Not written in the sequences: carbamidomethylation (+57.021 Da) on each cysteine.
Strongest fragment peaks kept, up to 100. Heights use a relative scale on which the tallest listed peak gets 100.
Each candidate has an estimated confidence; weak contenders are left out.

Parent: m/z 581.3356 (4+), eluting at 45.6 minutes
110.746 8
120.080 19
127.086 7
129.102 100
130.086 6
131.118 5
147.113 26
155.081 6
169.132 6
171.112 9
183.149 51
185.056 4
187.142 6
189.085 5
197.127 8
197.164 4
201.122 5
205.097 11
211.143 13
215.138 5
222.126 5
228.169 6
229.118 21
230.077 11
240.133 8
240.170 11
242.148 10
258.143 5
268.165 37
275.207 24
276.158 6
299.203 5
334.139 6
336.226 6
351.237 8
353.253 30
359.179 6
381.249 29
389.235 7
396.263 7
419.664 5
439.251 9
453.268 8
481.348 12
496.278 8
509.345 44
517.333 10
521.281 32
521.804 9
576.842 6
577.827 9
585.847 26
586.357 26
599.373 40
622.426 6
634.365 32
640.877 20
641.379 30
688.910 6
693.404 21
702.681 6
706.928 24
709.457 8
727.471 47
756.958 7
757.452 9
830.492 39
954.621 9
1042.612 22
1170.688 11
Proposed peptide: KIGPILDNSTLQSEVKPILEK
P(correct): 99%
Lower-ranked matches: -
Calculated monoisotopic mass: 2321.3206 Da | Precursor mass error: -3.1 ppm | Intensity explained: 47% | Taxon: Homo sapiens | Measured neutral mass: 2321.313 Da | Order not shown by the fragments: K1-G3, D7-L11, S13-V15, P17-I18
Peak assignments:
- 129.102: y1-H2O
- 130.086: y1-NH3
- 147.113: y1
- 258.143: y2-H2O
- 268.165: internal IGP
- 276.158: y2
- 299.203: b3
- 381.249: internal IGPI
- 389.235: y3
- 396.263: b4
- 453.268: internal PILE
- 481.348: a5
- 509.345: b5
- 521.804: y9++
- 576.842: b11++
- 585.847: y10++
- 599.373: y5
- 622.426: b6
- 640.877: b12++
- 641.379: b12++ 13C
- 709.457: y6-H2O
- 727.471: y6
- 1042.612: y9
- 1170.688: y10

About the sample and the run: Taxonomy: Homo sapiens. The spectra were recorded with HCD fragmentation.